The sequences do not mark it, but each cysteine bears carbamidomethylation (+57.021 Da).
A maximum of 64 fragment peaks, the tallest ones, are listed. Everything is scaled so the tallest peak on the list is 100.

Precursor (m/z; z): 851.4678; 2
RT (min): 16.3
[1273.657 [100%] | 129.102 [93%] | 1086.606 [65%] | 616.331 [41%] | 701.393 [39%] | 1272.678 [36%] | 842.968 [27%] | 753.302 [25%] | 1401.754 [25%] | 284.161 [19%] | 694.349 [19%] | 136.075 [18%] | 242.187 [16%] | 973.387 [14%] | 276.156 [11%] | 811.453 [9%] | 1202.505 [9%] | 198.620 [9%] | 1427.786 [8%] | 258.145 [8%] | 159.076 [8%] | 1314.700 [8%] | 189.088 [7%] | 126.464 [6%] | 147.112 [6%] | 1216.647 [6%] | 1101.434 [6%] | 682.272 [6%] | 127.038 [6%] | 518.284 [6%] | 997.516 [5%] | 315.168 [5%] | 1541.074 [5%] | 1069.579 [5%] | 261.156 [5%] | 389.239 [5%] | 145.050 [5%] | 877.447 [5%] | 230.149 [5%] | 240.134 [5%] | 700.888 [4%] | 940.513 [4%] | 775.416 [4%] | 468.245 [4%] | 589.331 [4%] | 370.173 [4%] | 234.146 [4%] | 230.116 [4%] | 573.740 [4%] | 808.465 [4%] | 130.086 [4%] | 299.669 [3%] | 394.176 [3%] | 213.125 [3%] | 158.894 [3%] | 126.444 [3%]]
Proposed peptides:
- STIKGEPLTKEEIEK (prob. 99%)
PTMs: none; Monoisotopic mass: 1700.9196 Da; Error: +0.8 ppm; Share of listed intensity explained: 46%; Bonds covered: 9 of 14; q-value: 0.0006; Source protein: Phosphoketolase (SMACR_06396, A0A8S8ZI62); Organism: Sordaria macrospora
Marked peaks: 129.102 [y1-H2O], 130.086 [y1-NH3], 147.112 [y1], 189.088 [b2], 258.145 [y2-H2O], 276.156 [y2], 284.161 [b3-H2O], 315.168 [int KGE], 389.239 [y3], 518.284 [y4], 616.331 [b6], 700.888 [y12(2+)], 775.416 [y6], 808.465 [b8-H2O], 842.968 [precursor-NH3(2+)], 1069.579 [y9-NH3], 1086.606 [y9], 1272.678 [y11]

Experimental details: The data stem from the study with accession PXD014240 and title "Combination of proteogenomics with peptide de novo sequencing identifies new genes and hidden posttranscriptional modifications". Material from Sordaria macrospora was analysed. The sample: strain: R19027 (wild type); genotype: wild type; genome: PRJNA391581; material: mycelium; time: 7 days; medium: BMM liquid medium; method: trypsin digestion, pH 8. Peptides were generated by digestion with trypsin.